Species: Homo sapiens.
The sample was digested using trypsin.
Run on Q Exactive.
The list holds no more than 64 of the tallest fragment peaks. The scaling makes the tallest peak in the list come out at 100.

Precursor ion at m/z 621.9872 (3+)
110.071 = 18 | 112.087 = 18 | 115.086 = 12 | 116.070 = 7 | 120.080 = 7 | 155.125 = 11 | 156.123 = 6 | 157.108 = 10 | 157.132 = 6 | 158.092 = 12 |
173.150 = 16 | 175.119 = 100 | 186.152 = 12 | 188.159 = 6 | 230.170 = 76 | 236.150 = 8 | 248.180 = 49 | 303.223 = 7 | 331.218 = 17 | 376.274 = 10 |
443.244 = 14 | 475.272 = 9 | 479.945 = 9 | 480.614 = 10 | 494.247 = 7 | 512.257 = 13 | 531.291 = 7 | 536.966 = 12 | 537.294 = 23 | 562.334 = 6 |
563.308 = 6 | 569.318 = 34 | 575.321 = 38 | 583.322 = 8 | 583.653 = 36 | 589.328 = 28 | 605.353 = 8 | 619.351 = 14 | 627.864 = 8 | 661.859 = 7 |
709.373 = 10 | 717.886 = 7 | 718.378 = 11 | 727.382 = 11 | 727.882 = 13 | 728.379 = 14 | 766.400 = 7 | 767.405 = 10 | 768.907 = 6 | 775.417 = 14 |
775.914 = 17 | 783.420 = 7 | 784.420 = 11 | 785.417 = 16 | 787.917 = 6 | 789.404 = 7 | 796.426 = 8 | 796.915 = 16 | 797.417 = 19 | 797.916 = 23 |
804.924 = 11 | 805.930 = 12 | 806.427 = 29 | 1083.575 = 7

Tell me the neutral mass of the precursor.
Evaluating 3 × (m/z − 1.00728) gives 1862.940 Da.

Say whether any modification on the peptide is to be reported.
Yes, it has a TMT 6/10/11-plex tag on the N-terminus, a TMT 6/10/11-plex tag on K7 and phosphorylation on S9.

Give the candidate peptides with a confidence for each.
(tmt)-TGSSFGK(tmt)NS(ph)ERR
Estimated confidence: probable, 95%

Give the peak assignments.
175.119: y1; 331.218: b1; 475.272: b3; 709.373: b5; 766.400: b6; 562.334: b7^2; 619.351: b8^2; 157.108: y1-H2O; 158.092: y1-NH3; 718.378: b10-H3PO4^2; 303.223: a1; 589.328: parent-H3PO4^3; 112.087: imm R-NH3; 120.080: imm F; 230.170: whole tag

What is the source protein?
U2 small nuclear ribonucleoprotein auxiliary factor 35 kDa subunit-related protein 1 (ZRSR2P1, Q15695), residues 358 to 369 (not unique: other genes encoding it, 1).

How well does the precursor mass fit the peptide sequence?
From the calculated m/z, 621.9875, an error of -0.4 ppm follows.

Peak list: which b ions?
b1, b3, b5, b6, b7 and b8.